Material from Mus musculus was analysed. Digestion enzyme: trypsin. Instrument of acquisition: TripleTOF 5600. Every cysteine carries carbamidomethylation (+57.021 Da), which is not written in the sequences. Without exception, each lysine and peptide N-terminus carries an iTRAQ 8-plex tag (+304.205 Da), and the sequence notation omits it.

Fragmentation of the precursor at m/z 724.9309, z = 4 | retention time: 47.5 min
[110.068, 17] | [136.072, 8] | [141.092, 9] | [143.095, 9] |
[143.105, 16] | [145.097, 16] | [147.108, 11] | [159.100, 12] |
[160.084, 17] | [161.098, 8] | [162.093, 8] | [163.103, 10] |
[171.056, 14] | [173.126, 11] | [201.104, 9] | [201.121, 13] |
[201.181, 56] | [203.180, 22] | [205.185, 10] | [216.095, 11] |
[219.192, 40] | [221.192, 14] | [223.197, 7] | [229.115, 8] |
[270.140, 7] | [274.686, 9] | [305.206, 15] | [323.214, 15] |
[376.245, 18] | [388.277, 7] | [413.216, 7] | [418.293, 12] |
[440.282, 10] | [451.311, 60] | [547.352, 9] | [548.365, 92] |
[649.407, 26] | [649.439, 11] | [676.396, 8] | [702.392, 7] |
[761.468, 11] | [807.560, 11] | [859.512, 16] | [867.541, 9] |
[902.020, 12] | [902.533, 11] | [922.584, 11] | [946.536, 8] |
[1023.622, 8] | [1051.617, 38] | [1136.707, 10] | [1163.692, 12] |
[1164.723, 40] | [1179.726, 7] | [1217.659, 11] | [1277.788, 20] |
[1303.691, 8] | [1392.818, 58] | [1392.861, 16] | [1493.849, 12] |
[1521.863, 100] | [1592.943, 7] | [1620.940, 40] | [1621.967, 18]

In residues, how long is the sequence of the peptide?
18 residues in total.

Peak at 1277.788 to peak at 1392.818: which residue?
Gap: 115.030 | Match: aspartate (D) | Residue mass: 115.027

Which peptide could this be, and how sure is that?
AKNEILDEVISLSQVTPK (confident)

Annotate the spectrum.
1521.863 is b8; 548.365 is y2; 451.311 is y1; 1392.818 is b7; 1620.940 is b9; 1164.723 is b5; 1051.617 is b4; 649.407 is y3; 1277.788 is b6; 376.245 is b1; 859.512 is y5-NH3; 201.121 is internal IS; 902.020 is b11-H2O²⁺; 1163.692 is y8; 922.584 is b3; 173.126 is internal IS-CO; 216.095 is internal SQ; 1136.707 is a5; 274.686 is y2²⁺; 946.536 is y6-NH3; 229.115 is internal LD

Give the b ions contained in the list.
b1, b3, b4, b5, b6, b7, b8 and b9.

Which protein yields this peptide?
Dynamin-like GTPase OPA1, mitochondrial (Opa1, P58281), residues 597 to 614 (shared; other genes: 1).

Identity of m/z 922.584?
m/z 922.584 is assigned as b3, that is, the first 3 residues (AKN), charge 1+.